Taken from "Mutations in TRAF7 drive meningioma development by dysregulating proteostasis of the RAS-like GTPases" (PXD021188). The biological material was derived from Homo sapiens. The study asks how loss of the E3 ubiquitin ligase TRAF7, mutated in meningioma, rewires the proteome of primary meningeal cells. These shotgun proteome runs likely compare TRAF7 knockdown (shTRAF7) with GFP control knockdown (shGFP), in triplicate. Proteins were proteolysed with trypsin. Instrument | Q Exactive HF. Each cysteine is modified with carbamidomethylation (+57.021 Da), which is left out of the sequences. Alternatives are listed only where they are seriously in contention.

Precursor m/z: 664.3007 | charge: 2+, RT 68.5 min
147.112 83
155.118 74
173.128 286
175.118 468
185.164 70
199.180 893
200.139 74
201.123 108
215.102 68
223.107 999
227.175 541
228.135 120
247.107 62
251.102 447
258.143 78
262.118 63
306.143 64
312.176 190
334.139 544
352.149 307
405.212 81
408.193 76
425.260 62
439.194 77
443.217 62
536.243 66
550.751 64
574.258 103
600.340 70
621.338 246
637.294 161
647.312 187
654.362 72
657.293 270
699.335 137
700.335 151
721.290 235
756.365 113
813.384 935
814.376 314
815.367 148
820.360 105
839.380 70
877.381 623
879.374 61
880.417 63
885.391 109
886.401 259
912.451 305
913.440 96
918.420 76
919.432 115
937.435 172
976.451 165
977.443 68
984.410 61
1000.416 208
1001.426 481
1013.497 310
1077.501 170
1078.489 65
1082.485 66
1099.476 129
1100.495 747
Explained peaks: y1 at 175.118, y2 at 312.176, y3 at 443.217, y4 at 574.258, y5 at 721.290, y6 at 820.360, y7 at 877.381, y7 2+ at 439.194, y8 at 976.451, y9 at 1077.501, b2 at 251.102, b3 at 352.149, y5-CH4SO at 657.293, y6-CH4SO at 756.365, y7-CH4SO at 813.384, y8-CH4SO at 912.451, y9-CH4SO at 1013.497, b3-H2O at 334.139, a2 at 223.107, internal TVG at 258.143
Match: SYTVGVM(+15.99)MMHR, very likely, 95%
PTMs: oxidation on M7
Calculated mass: 1326.5883 Da
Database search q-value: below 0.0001
Precursor neutral mass: 1326.587 Da